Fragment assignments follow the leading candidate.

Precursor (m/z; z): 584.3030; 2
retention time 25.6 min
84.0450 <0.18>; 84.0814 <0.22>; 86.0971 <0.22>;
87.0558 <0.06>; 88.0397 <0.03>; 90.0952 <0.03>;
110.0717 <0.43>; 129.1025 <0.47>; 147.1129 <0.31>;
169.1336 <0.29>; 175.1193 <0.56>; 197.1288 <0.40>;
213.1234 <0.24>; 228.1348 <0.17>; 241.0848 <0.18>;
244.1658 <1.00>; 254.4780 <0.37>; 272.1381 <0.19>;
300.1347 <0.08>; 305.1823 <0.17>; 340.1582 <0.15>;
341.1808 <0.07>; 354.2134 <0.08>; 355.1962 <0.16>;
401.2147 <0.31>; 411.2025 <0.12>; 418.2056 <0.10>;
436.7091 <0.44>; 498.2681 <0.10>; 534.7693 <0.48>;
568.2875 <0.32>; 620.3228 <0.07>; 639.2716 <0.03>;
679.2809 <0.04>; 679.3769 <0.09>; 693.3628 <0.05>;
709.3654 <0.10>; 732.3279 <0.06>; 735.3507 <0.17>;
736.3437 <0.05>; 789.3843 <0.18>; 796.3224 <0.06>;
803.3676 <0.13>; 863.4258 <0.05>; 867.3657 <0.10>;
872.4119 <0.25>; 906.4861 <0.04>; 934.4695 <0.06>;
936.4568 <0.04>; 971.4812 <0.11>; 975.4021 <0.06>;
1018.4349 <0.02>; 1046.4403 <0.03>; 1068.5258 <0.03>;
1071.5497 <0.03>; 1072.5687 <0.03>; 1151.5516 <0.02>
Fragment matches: {"147.1129": "y1", "305.1823": "y3", "620.3228": "y6", "735.3507": "y7", "872.4119": "y8", "436.7091": "y8^2", "971.4812": "y9", "1068.5258": "y10", "534.7693": "y10^2", "197.1288": "b2", "863.4258": "b8", "934.4695": "b9", "129.1025": "y1-18", "169.1336": "a2", "84.0814": "immonium K-17", "88.0397": "immonium D", "110.0717": "immonium H"}
Hits:
  VPVHDVTDASK, 99%
Mods: none
Calculated monoisotopic mass: 1166.5932 Da
Protein's organism: Mus musculus
Observed mass: 1166.591 Da

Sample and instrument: The sample was prepared from Mus musculus. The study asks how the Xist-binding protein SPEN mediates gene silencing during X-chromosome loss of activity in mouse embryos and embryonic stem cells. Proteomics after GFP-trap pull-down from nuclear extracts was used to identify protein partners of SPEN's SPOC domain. Sample details: material: nuclear extract; extract: GFP-trap immunoprecipitate. Protein cleavage by trypsin. Instrument = Q Exactive HF-X; fragmentation = HCD.